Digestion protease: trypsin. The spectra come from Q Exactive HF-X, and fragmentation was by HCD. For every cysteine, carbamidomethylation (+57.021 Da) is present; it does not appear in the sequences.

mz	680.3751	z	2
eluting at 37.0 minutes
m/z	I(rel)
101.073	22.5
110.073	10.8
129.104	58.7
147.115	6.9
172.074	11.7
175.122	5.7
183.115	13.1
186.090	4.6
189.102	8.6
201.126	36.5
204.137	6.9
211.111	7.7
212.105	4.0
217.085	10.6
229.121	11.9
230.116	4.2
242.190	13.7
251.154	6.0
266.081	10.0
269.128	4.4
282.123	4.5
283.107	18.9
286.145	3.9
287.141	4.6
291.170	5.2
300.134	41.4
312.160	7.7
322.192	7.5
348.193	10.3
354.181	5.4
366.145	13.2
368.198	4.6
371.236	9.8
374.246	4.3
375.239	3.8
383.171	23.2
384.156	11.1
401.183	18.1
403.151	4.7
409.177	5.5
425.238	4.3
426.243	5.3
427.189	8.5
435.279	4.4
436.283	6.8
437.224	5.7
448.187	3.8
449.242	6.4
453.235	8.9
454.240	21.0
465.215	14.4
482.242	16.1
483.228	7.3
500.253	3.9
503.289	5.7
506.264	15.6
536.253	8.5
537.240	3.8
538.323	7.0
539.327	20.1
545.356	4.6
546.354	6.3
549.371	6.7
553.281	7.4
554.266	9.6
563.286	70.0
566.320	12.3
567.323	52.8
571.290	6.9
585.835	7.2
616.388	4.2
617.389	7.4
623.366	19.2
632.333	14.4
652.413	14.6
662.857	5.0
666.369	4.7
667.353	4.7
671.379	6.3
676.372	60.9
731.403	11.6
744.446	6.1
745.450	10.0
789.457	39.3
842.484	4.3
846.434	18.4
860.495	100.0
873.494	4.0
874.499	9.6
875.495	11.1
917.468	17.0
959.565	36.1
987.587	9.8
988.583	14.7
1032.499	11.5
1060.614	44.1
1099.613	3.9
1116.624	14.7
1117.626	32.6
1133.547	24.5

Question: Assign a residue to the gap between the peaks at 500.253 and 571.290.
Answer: The gap is 71.037, which matches alanine (A), residue mass 71.037.

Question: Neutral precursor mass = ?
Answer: (m/z − 1.00728) × 2 = 1358.736 Da.

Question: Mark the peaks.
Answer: y1 +K = 147.115 | y2 +G = 204.137 | y3 +S = 291.170 | y4 +G = 348.193 | y5 +T = 449.242 | y6 +G = 506.264 | y7 +G = 563.286 | y8 +I = 676.372 | y9 +I = 789.457 | y10 +A = 860.495 | y11 +V = 959.565 | y12 +T = 1060.614 | b2 +NG = 172.074 | b3 +Q = 300.134 | b4 +T = 401.183 | b5 +V = 500.253 | b6 +A = 571.290 | y1-H2O = 129.104 | y10-H2O = 842.484 | y13-H2O²⁺ = 585.835 | b3-H2O = 282.123 | b3-NH3 = 283.107 | b4-H2O = 383.171 | b4-NH3 = 384.156 | b5-H2O = 482.242 | b5-NH3 = 483.228 | b6-H2O = 553.281 | b6-NH3 = 554.266 | b7-H2O = 666.369 | b7-NH3 = 667.353 | int(TV-H2O) = 183.115 | int(GQ) = 186.090 | int(TV) = 201.126 | int(QT-H2O) = 212.105 | int(QT) = 230.116 | int(GQT-H2O) = 269.128 | int(GQT) = 287.141 | imm(Q) = 101.073

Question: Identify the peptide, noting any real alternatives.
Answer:
- NGQTVAIIGGTGSGK	very strong, 99%
Likely co-fragmented peptide: EVTDADVEENIK (2+, m/z 681.33): b2 = 229.121 | y3 = 374.246 | y4 = 503.289 | y5 = 632.333 | y6 = 731.403 | y7 = 846.434 | y8 = 917.468 | y9 = 1032.499 | y10 = 1133.547